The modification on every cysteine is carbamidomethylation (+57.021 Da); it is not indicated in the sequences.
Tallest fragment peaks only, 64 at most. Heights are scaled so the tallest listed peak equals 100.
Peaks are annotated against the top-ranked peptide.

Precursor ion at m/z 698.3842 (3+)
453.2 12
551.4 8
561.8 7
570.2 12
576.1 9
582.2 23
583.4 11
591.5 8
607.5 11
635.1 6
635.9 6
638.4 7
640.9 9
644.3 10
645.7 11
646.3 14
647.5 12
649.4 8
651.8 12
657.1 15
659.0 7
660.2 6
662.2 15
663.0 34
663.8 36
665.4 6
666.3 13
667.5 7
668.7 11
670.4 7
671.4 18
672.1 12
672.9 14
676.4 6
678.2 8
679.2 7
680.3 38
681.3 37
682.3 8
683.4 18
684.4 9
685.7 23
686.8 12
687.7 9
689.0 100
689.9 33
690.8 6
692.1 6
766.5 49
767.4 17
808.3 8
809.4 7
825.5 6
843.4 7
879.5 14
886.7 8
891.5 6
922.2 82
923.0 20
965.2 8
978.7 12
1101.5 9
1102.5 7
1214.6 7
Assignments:
766.5: y7
879.5: y8 +I
683.4: y12^2
886.7: y16^2
591.5: y16^3
922.2: y17^2 +A
978.7: y18^2 +I
843.4: b8
1101.5: b10 +EE
551.4: b10^2
1214.6: b11 +I
825.5: b8-H2O
767.4: y7 M+1
1102.5: b10 M+1
Best candidate: HIATGTFDEEIIPIGRPVK
Probability correct: 99%
Error: -0.4 ppm | Intensity explained: 26% | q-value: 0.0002 | Observed mass: 2092.131 Da

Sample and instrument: The sample was digested using trypsin. Ion dissociation was performed by CID. Expect fragment mass errors of up to 0.5 m/z.